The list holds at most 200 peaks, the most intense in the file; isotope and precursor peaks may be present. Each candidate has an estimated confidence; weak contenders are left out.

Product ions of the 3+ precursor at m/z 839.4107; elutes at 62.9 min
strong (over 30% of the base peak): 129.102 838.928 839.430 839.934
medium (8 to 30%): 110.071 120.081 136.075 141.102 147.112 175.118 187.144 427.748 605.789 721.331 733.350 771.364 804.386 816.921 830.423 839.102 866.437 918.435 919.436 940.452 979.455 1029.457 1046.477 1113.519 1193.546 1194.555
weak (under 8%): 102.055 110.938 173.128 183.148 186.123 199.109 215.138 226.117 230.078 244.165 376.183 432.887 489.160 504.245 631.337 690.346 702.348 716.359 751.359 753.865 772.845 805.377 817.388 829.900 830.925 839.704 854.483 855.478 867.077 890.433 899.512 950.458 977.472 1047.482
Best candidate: K(gg)NVEADIDNPLFQNATQQNDK (confidence 0.90)
Mods: a diglycine remnant of ubiquitin on K1 | Calculated mass: 2515.1939 Da | Matched intensity: 35% | Measured neutral mass: 2515.210 Da | Stretches of unproven order: K1-D6, I7-N9, T16-Q17, N19-D20
Explained peaks: y1 = 147.112, y3 = 376.183, y4 = 504.245, y6 = 733.350, y7 = 804.386, y8 = 918.435, y9 = 1046.477, y10 = 1193.546, y12^2+ = 702.348, b6 = 771.364, b9 = 1113.519, b10^2+ = 605.789, y1-18 = 129.102, y9-17 = 1029.457, b7-18 = 866.437, imm E = 102.055, imm F = 120.081, y8 13C = 919.436, y9 13C = 1047.482, y10 13C = 1194.555

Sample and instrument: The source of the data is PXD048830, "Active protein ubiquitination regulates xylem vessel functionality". The biological source of the sample is Arabidopsis thaliana. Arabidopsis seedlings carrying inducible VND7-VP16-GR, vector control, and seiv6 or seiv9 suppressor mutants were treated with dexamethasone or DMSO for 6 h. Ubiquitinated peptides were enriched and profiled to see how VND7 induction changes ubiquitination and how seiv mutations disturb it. Conditions of this sample: material: seedling; treatment: dexamethasone (DEX); dose: 10 uM; time: 6 h; medium: Murashige and Skoog medium; extract: ubiquitin remnant (K-ε-GG) peptide immunoprecipitation. Digestion: trypsin. Tandem mass spectra were obtained on Q Exactive Plus by means of HCD fragmentation.